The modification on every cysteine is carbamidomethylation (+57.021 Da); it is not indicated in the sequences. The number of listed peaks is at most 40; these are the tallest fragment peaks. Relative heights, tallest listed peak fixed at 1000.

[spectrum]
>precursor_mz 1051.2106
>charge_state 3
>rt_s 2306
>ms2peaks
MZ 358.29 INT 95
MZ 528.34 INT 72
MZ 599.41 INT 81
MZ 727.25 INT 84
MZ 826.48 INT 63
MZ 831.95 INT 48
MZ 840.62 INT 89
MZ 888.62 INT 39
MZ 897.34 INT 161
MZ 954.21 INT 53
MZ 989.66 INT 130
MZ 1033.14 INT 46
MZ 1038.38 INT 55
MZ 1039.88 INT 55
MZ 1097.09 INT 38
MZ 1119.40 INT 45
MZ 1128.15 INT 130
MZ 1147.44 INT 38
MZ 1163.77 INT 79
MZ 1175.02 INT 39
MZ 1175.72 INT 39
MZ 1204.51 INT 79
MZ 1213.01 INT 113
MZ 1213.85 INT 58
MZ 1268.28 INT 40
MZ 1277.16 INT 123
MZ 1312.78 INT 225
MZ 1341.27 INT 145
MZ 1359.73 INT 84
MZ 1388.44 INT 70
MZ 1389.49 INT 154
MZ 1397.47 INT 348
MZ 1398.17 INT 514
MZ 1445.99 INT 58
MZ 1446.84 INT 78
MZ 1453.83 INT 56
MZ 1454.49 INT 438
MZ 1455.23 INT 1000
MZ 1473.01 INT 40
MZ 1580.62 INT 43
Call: LMPTFYKNNEGDAVVINANYAVQAGLNPK - 0.90
PTMs: none
Mass error: +9.2 ppm
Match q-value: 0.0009
From protein: Lipoprotein (lp_2350, F9UQQ2)
Residues: 187-215
Taxon: Lactiplantibacillus plantarum
Measured neutral mass: 3150.610 Da
Residues the ladder does not order: L1-M2, P3-V14, N19-Y20, N27-K29
Explained peaks: 358.29 [y3]; 528.34 [y5]; 599.41 [y6]; 727.25 [y7]; 826.48 [y8]; 840.62 [b15++]; 897.34 [b16++ or y9]; 954.21 [b17++]; 989.66 [b18++]; 1128.15 [b20++]; 1163.77 [b21++]; 1213.01 [b22++]; 1268.28 [b23-H2O++]; 1277.16 [b23++]; 1312.78 [b24++]; 1341.27 [b25++]; 1359.73 [y13]; 1389.49 [b26-NH3++]; 1398.17 [b26++]; 1454.49 [y27++]; 1580.62 [b14]

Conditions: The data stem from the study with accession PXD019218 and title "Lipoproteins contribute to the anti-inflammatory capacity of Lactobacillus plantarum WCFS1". The sample derives from Lactiplantibacillus plantarum WCFS1. Lactobacillus plantarum WCFS1 wild type and its lgt (prolipoprotein diacylglyceryl transferase) deletion mutant were compared by proteomics of culture supernatant proteins. The aim was to see how loss of lipoprotein acylation changes the secreted proteins, including release of lipoproteins. Peptides were generated by digestion with trypsin. Acquired on LTQ Orbitrap with CID. Expect fragment mass errors of up to 0.5 m/z.